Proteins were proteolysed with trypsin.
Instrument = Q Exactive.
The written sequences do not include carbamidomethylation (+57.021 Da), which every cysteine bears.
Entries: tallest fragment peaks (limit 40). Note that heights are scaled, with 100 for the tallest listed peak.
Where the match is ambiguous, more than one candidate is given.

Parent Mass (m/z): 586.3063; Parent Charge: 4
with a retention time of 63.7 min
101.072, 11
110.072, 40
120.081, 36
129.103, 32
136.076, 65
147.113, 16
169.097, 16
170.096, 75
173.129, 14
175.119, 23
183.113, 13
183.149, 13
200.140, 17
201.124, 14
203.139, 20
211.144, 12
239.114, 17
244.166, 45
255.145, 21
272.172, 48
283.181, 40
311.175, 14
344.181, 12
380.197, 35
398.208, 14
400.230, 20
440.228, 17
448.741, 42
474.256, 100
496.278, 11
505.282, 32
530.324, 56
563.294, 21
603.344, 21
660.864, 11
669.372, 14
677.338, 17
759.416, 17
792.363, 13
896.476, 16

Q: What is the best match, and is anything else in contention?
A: QVIRFDHLITNVNDNYQPR 99%

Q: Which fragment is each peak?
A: {"a1": 101.072, "Imm-H": 110.072, "Imm-F": 120.081, "Imm-Y": 136.076, "y1": 175.119, "a2": 200.140, "y2-17": 255.145, "y2": 272.172, "y3": 400.230, "b7-17^2": 440.228, "b7^2": 448.741, "b8-18^2": 496.278, "b8^2": 505.282, "y4": 563.294, "b10-18^2": 603.344, "b11^2": 669.372, "y5": 677.338, "b6": 759.416, "y6": 792.363, "b7": 896.476}

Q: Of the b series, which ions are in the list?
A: b6, b7, b8 and b11.